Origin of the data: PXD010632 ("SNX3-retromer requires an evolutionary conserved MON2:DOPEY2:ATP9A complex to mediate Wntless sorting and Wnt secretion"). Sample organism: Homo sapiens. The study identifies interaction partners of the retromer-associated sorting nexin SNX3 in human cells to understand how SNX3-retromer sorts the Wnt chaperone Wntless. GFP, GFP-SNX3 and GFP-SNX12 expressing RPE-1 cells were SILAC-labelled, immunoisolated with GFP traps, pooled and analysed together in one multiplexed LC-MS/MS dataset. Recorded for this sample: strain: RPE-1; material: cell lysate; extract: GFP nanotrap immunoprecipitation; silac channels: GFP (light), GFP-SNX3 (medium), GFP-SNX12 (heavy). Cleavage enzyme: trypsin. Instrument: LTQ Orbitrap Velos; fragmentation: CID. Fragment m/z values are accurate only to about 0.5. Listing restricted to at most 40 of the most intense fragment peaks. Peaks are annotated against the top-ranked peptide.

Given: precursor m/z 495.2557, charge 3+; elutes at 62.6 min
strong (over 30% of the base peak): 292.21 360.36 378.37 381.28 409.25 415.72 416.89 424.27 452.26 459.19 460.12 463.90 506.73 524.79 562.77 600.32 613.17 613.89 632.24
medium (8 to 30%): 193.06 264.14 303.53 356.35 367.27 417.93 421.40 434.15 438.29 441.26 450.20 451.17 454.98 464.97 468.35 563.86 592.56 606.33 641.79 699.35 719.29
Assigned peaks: 378.37 = y3 +K[Label:13C(6)15N(2)]GR[Label:13C(6)15N(4)], 606.33 = y5 +LD, 719.29 = y6 +L, 424.27 = y7++ +Q, 562.77 = y9++ +YN, 613.17 = y10++ or b10-H2O++
Top candidate: EETYNQLLDK[Label:13C(6)15N(2)]GR[Label:13C(6)15N(4)]
P(correct): 0.99
Other candidates: none
Elemental formula: C50[13C]12H100N12[15N]6O23
Monoisotopic mass: 1482.7433 Da
Precursor mass error: +1.3 ppm
Explained intensity: 19%
Backbone bonds with an ion: 5 of 11
Measured neutral mass: 1482.745 Da